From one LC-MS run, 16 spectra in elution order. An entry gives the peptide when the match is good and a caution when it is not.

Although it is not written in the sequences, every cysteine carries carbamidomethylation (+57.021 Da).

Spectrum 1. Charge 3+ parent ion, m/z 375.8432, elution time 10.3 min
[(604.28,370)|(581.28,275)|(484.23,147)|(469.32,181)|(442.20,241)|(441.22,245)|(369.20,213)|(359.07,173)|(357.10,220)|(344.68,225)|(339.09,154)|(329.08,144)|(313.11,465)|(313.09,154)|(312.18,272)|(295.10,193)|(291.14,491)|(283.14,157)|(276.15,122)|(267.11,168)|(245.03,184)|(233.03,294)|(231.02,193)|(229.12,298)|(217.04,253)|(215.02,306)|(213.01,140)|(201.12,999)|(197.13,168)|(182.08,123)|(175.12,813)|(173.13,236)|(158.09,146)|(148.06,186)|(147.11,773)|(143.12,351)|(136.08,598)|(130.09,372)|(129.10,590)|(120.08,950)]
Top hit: not identified

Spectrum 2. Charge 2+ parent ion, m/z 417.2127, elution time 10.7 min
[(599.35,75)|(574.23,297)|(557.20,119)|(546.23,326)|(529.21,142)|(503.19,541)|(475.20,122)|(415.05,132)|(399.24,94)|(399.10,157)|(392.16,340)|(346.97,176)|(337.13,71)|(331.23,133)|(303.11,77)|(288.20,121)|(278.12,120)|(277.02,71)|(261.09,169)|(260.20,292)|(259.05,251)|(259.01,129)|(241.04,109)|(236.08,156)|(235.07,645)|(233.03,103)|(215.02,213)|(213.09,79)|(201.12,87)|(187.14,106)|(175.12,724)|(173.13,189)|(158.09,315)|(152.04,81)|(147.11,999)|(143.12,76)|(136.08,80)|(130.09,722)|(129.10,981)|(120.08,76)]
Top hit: unassigned

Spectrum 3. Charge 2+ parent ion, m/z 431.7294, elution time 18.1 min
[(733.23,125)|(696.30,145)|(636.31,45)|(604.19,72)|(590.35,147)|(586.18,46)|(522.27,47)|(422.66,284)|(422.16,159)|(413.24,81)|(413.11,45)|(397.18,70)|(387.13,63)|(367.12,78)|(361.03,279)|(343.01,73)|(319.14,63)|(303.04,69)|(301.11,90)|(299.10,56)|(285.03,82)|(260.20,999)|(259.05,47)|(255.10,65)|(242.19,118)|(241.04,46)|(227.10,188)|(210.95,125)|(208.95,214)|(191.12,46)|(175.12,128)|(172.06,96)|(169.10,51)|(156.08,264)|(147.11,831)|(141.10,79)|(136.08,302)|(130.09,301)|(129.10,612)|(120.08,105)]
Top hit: no peptide assigned

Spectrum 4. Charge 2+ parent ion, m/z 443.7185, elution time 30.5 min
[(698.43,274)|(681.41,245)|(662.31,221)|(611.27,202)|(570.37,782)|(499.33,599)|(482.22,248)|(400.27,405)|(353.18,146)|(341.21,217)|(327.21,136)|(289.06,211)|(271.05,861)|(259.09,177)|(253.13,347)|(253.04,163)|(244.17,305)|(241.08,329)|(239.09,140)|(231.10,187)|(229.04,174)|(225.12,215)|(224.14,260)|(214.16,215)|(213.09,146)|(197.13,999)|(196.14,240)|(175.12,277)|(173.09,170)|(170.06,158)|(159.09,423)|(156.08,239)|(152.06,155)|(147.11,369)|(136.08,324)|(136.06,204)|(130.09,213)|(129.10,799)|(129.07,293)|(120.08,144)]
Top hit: not identified

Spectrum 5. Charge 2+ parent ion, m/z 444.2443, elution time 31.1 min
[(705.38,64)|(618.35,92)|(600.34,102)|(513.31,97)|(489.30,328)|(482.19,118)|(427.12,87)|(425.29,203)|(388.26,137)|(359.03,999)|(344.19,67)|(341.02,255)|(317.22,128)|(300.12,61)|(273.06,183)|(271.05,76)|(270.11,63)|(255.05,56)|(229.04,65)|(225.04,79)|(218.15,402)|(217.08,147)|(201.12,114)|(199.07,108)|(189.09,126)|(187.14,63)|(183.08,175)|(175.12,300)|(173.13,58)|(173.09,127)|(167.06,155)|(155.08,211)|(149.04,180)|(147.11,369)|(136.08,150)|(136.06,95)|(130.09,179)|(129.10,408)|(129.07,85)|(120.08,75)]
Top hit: none found

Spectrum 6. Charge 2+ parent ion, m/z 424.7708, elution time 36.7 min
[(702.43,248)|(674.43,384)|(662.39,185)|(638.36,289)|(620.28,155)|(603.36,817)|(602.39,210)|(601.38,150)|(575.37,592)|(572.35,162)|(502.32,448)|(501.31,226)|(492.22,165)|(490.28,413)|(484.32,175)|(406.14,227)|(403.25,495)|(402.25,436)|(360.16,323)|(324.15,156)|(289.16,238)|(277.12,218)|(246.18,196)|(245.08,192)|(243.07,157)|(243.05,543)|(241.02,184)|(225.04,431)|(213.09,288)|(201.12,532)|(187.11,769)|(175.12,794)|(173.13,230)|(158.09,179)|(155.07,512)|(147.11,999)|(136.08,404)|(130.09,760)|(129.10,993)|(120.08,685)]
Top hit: RYIGIVK
Posterior probability: 55%
Other candidates: nothing close
Explained peaks: 129.10 (y(1)-H2O+), 130.09 (y(1)-NH3+), 136.08 (Y immonium), 147.11 (y(1)+), 246.18 (y(2)+), 490.28 (b(4)+), 575.37 (a(5)+), 603.36 (b(5)+), 674.43 (a(6)+), 702.43 (b(6)+)

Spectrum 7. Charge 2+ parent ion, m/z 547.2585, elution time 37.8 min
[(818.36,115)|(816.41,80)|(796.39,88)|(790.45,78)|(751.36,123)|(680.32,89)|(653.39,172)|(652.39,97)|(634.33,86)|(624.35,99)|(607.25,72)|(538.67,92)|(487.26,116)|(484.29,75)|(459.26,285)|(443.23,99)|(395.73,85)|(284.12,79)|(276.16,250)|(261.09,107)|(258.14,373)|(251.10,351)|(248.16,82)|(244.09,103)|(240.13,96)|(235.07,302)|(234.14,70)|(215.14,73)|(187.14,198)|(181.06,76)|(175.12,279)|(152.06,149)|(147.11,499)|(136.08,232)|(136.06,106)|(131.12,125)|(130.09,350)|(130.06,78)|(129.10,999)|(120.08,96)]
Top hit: ENVAFEQEK
Posterior probability: 60%
Other candidates: nothing close
Explained peaks: 120.08 (F immonium), 129.10 (y(1)-H2O+), 130.09 (y(1)-NH3+), 147.11 (y(1)+), 244.09 (b(2)+), 258.14 (y(2)-H2O+), 276.16 (y(2)+), 680.32 (y(5)+), 751.36 (y(6)+), 818.36 (b(7)+)

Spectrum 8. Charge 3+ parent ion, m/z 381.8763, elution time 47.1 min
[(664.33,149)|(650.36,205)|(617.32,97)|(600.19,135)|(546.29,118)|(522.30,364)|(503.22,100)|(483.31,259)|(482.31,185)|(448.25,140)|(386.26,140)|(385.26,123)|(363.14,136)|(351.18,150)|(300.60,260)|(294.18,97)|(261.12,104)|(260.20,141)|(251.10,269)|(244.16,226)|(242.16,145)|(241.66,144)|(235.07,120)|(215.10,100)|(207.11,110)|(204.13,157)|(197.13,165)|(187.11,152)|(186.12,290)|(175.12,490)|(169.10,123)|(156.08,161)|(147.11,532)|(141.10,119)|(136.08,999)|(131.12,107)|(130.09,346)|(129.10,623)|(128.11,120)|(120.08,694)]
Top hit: unidentified

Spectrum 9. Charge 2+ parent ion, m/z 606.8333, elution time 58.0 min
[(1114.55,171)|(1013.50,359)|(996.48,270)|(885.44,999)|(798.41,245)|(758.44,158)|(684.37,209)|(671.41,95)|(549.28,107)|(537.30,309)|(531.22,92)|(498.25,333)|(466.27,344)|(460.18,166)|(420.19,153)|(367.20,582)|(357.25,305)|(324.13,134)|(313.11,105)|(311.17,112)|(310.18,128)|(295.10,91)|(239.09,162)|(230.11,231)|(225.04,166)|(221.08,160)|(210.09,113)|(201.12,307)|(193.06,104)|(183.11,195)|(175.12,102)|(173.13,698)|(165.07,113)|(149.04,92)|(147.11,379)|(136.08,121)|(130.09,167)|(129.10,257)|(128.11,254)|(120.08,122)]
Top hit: no confident match
Seems to contain ions of: VTQSNFAVGYK [z=2] - 147.11 (y(1)+), 201.12 (b(2)+), 310.18 (y(2)+), 367.20 (y(3)+), 466.27 (y(4)+), 537.30 (y(5)+), 684.37 (y(6)+), 798.41 (y(7)+), 885.44 (y(8)+), 1013.50 (y(9)+), 1114.55 (y(10)+)

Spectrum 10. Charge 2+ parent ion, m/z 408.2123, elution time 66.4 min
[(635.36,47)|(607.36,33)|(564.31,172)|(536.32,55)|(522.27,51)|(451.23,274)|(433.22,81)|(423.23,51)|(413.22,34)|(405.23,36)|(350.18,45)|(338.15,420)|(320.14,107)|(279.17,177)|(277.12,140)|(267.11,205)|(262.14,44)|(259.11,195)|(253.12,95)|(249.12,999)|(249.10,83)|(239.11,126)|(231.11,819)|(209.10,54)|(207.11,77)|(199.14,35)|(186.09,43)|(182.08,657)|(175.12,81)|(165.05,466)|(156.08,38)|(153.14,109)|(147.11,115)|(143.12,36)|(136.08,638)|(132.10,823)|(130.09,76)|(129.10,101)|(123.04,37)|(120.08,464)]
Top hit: no confident match

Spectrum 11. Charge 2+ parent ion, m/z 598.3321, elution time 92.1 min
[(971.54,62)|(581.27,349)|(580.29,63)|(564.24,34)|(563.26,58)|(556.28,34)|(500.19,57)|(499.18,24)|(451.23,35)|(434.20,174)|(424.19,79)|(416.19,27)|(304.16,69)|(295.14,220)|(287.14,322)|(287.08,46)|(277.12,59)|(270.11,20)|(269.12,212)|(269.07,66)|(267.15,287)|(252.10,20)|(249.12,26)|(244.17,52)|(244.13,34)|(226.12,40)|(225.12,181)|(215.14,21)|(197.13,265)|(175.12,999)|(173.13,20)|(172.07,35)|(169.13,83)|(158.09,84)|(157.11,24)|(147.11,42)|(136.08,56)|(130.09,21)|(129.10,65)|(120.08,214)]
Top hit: no peptide assigned

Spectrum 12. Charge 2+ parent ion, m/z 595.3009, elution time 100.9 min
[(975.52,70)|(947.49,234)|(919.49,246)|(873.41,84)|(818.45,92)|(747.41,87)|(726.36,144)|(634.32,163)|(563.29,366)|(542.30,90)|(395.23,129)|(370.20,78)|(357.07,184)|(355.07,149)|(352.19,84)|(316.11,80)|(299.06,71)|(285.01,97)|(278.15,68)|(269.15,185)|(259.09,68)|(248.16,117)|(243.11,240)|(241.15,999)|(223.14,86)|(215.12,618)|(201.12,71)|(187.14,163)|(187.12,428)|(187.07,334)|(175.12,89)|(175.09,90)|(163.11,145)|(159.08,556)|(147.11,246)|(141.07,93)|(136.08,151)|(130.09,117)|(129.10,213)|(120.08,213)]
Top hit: unassigned

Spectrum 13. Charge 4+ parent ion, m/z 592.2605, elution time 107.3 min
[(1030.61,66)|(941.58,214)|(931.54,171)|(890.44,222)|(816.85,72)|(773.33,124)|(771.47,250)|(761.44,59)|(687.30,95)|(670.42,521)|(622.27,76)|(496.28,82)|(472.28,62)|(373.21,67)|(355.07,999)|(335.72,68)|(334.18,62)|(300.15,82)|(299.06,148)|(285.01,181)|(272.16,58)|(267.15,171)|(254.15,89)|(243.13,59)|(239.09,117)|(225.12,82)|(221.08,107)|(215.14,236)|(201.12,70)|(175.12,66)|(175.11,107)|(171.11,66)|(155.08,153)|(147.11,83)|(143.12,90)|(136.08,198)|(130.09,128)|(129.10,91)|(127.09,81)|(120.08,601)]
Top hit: no peptide assigned

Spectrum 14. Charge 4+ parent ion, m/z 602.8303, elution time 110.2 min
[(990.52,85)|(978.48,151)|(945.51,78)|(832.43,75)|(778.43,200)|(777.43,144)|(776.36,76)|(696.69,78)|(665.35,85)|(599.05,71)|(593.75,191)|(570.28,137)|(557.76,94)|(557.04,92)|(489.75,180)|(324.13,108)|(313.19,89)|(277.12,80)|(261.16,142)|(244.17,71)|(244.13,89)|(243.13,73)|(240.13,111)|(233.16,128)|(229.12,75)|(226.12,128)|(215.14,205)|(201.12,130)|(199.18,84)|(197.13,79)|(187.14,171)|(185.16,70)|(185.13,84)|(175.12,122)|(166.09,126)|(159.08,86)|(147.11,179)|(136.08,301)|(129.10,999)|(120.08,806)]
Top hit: no reliable match

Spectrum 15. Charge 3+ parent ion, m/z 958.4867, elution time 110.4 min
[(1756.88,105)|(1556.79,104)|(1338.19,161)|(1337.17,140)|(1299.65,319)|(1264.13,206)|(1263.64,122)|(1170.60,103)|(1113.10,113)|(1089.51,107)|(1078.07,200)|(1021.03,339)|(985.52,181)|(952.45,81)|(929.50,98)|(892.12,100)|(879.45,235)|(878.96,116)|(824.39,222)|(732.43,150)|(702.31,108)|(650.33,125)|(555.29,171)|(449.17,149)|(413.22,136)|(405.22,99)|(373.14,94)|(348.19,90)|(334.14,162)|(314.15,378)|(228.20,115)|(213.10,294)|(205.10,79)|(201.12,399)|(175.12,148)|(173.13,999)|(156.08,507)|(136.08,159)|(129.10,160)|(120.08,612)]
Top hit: no peptide assigned

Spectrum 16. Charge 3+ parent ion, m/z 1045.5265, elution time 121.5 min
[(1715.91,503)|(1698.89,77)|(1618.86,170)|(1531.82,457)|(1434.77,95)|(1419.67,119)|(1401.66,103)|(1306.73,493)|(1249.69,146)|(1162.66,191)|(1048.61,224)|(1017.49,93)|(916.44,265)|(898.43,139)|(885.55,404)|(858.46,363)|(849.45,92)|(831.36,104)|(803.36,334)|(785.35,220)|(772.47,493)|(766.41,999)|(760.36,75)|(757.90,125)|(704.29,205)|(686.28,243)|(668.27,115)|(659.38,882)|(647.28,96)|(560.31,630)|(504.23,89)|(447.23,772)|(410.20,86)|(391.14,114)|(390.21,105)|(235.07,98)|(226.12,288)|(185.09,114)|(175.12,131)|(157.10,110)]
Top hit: unassigned

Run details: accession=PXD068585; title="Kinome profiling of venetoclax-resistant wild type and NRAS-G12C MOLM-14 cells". In terms of species, the sample is from Homo sapiens. The study asks how acute myeloid leukemia cells become resistant to venetoclax and gilteritinib, with RAS pathway stimulation as the suspected cause. Kinome profiling by multiplexed kinase inhibitor bead enrichment compared MOLM-14 cells with wild type or G12C-mutant NRAS, either treatment-naive or venetoclax resistant. Conditions of this sample: strain: MOLM-14; material: cells; genotype: NRAS G12C; extract: multiplexed kinase inhibitor bead enrichment. The protein sample was treated with trypsin for digestion. Tandem mass spectra were obtained on Q Exactive HF by means of HCD fragmentation.